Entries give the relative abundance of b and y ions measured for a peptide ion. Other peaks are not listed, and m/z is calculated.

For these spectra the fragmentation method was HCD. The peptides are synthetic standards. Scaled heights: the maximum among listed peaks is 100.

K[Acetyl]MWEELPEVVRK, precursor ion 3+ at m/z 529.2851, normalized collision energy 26
147.113 = 2 = y1, 251.179 = 3 = y4(2+), 302.153 = 12 = b2, 303.214 = 4 = y2, 364.227 = 100 = y6(2+), 373.663 = 1 = b5(2+),
402.282 = 5 = y3, 420.769 = 7 = y7(2+), 485.290 = 3 = y8(2+), 488.233 = 6 = b3, 501.351 = 11 = y4, 549.811 = 8 = y9(2+),
617.275 = 10 = b4, 630.393 = 12 = y5, 642.851 = 66 = y10(2+), 708.371 = 16 = y11(2+), 727.446 = 72 = y6, 746.318 = 42 = b5,
840.530 = 3 = y7, 859.402 = 14 = b6, 969.573 = 3 = y8, 1085.497 = 2 = b8

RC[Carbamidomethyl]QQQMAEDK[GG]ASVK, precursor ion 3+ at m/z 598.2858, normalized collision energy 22
147.113 = 19 = y1, 246.181 = 6 = y2, 287.132 = 20 = b4(2+), 317.139 = 4 = b2, 323.698 = 6 = y5(2+), 333.213 = 14 = y3,
351.161 = 72 = b5(2+), 381.211 = 7 = y6(2+), 404.250 = 17 = y4, 416.681 = 38 = b6(2+), 445.198 = 10 = b3, 445.733 = 8 = y7(2+),
452.200 = 36 = b7(2+), 481.251 = 28 = y8(2+), 516.721 = 16 = b8(2+), 546.771 = 17 = y9(2+), 573.256 = 28 = b4, 574.235 = 9 = b9(2+),
610.801 = 7 = y10(2+), 646.388 = 12 = y5, 695.304 = 14 = b10(2+), 701.315 = 80 = b5, 730.822 = 11 = b11(2+), 761.415 = 42 = y6,
774.338 = 9 = b12(2+), 823.872 = 21 = b13(2+), 832.355 = 39 = b6, 890.458 = 78 = y7, 903.392 = 19 = b7, 961.495 = 100 = y8,
1032.435 = 10 = b8, 1092.535 = 34 = y9, 1147.462 = 7 = b9

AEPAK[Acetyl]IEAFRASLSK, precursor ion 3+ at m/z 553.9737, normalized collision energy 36
147.113 = 27 = y1, 201.087 = 48 = b2, 234.145 = 37 = y2, 270.145 = 1 = b5(2+), 347.229 = 8 = y3, 434.261 = 5 = y4,
440.256 = 11 = y8(2+), 504.777 = 15 = y9(2+), 505.298 = 10 = y5, 561.319 = 41 = y10(2+), 646.372 = 77 = y11(2+), 652.366 = 5 = b6,
661.399 = 9 = y6, 681.891 = 92 = y12(2+), 730.417 = 82 = y13(2+), 757.404 = 1 = b14(2+), 808.468 = 18 = y7, 879.505 = 43 = y8,
1008.547 = 100 = y9, 1121.631 = 77 = y10, 1291.737 = 18 = y11, 1362.774 = 15 = y12

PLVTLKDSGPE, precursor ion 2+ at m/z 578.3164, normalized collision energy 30
148.060 = 23 = y1, 211.144 = 100 = b2, 245.113 = 30 = y2, 302.135 = 6 = y3, 310.213 = 24 = b3, 389.167 = 2 = y4,
411.260 = 6 = b4, 504.194 = 2 = y5, 504.790 = 3 = b10(2+), 524.344 = 3 = b5, 632.289 = 21 = y6, 745.373 = 19 = y7,
846.420 = 61 = y8, 854.498 = 2 = b8, 911.520 = 8 = b9, 945.489 = 77 = y9, 1058.573 = 17 = y10

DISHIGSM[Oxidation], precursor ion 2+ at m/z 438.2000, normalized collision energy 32
166.053 = 66 = y1, 229.118 = 19 = b2, 253.085 = 33 = y2, 310.107 = 19 = y3, 423.191 = 54 = y4, 453.209 = 33 = b4,
560.250 = 14 = y5, 566.293 = 13 = b5, 623.315 = 17 = b6, 647.282 = 100 = y6, 710.347 = 7 = b7

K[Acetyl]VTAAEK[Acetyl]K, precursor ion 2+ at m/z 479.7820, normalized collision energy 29
147.113 = 14 = y1, 270.181 = 32 = b2, 317.218 = 9 = y2, 642.346 = 5 = b6, 689.383 = 100 = y6, 788.451 = 2 = y7

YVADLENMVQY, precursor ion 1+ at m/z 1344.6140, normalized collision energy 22
310.140 = 5 = y2, 409.208 = 2 = y3, 449.203 = 2 = b4, 562.287 = 4 = b5, 654.292 = 11 = y5, 691.330 = 12 = b6,
783.334 = 7 = y6, 805.373 = 15 = b7, 896.418 = 3 = y7, 936.413 = 72 = b8, 1011.445 = 3 = y8, 1035.482 = 100 = b9,
1082.482 = 6 = y9, 1163.540 = 53 = b10

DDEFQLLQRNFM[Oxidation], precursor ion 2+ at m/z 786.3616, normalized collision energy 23
166.053 = 59 = y1, 231.061 = 14 = b2, 313.122 = 42 = y2, 360.104 = 68 = b3, 427.165 = 18 = y3, 507.172 = 35 = b4,
533.279 = 8 = y8(2+), 573.283 = 6 = b9(2+), 583.266 = 80 = y4, 606.813 = 22 = y9(2+), 630.304 = 16 = b10(2+), 635.231 = 37 = b5,
671.335 = 5 = y10(2+), 703.839 = 30 = b11(2+), 711.324 = 97 = y5, 748.315 = 68 = b6, 824.408 = 100 = y6, 861.399 = 33 = b7,
937.492 = 64 = y7, 989.457 = 13 = b8, 1065.551 = 33 = y8, 1145.559 = 16 = b9, 1212.619 = 7 = y9, 1259.601 = 17 = b10,
1406.670 = 17 = b11